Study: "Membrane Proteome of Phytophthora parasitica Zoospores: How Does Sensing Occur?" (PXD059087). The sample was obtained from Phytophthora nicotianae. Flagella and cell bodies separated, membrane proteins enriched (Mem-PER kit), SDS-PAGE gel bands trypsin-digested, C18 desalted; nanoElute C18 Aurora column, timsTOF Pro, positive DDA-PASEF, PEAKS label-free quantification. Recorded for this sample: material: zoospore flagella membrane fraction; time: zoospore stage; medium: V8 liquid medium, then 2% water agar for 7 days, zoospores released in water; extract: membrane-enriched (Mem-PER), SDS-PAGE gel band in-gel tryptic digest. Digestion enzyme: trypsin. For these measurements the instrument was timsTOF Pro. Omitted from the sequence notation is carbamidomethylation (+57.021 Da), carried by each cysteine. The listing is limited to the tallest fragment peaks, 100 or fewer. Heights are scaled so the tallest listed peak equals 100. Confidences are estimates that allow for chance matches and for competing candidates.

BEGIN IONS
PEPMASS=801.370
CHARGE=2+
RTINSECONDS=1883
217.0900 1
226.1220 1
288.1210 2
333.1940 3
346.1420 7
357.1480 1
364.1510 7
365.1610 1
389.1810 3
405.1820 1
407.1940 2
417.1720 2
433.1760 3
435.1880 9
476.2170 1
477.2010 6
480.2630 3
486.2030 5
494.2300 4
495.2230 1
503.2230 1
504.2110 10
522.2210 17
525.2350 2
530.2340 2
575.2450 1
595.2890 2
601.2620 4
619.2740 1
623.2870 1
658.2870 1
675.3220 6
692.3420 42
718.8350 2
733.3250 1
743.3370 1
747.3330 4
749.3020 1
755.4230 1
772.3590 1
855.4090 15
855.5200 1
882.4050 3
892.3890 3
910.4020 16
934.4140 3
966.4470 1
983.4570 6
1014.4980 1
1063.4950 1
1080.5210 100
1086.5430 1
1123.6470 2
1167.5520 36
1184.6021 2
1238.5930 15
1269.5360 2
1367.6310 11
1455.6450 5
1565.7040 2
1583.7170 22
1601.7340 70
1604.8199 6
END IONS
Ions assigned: 333.1940 y2; 480.2630 y3; 595.2890 y4; 692.3420 y5; 855.4090 y6; 983.4570 y7; 1080.5210 y8; 1167.5520 y9; 1238.5930 y10; 1367.6310 y11; 364.1510 b3; 435.1880 b4; 522.2210 b5; 619.2740 b6; 747.3330 b7; 910.4020 b8; 1269.5360 b11; 675.3220 y5-NH3; 966.4470 y7-NH3; 1063.4950 y8-NH3; 718.8350 y12-H2O^2+; 346.1420 b3-H2O; 417.1720 b4-H2O; 504.2110 b5-H2O; 601.2620 b6-H2O; 892.3890 b8-H2O; 407.1940 a4; 494.2300 a5; 882.4050 a8; 1601.7340 p; 288.1210 internal SEA; 389.1810 internal PQY; 476.2170 internal SPQY
Peptide: FSEASPQYPDFWK
Match probability: 99%
Modifications: none
Theoretical neutral mass: 1600.7198 Da
Cleavages seen: 10 of 12
Neutral mass: 1600.725 Da